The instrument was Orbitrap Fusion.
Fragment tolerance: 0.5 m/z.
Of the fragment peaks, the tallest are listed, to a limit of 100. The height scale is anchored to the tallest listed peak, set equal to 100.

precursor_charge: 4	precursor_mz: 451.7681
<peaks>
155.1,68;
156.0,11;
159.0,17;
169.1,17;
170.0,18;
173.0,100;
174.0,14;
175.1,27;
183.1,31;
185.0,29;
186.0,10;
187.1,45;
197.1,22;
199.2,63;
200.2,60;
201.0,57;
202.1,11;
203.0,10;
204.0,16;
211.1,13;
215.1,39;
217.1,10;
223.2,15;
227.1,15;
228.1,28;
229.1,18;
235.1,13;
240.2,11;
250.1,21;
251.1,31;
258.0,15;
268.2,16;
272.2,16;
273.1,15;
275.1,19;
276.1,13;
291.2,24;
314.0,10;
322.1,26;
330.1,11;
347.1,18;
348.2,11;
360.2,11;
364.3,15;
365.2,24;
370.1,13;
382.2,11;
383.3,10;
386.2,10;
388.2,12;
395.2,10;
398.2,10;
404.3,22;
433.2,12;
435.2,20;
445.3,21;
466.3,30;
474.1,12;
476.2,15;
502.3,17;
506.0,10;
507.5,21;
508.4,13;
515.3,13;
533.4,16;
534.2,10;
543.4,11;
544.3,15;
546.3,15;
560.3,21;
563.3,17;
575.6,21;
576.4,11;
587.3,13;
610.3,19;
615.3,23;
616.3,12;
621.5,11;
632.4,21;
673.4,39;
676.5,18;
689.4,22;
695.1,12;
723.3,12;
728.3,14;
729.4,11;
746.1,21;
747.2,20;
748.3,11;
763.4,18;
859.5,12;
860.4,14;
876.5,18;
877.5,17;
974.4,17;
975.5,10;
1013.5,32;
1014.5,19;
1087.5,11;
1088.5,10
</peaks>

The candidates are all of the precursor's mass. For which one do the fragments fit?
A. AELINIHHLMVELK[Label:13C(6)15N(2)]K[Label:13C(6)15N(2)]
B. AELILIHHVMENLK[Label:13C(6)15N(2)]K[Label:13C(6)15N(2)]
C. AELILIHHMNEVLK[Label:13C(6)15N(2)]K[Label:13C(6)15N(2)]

AELINIHHLMVELK[Label:13C(6)15N(2)]K[Label:13C(6)15N(2)], option A. A count of matched b and y ions gives 18 for A, 15 for B and 14 for C.

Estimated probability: 99%
Peaks accounted for: 155.1 (y1), 291.2 (y2), 404.3 (y3), 533.4 (y4), 632.4 (y5), 763.4 (y6), 876.5 (y7), 1013.5 (y8), 507.5 (y8^2), 689.4 (y11^2), 746.1 (y12^2), 314.0 (b3), 386.2 (y3-18), 515.3 (y4-18), 615.3 (y5-17), 183.1 (b2-18), 173.0 (a2), 616.3 (y5-17 iso1), 1014.5 (y8 iso1)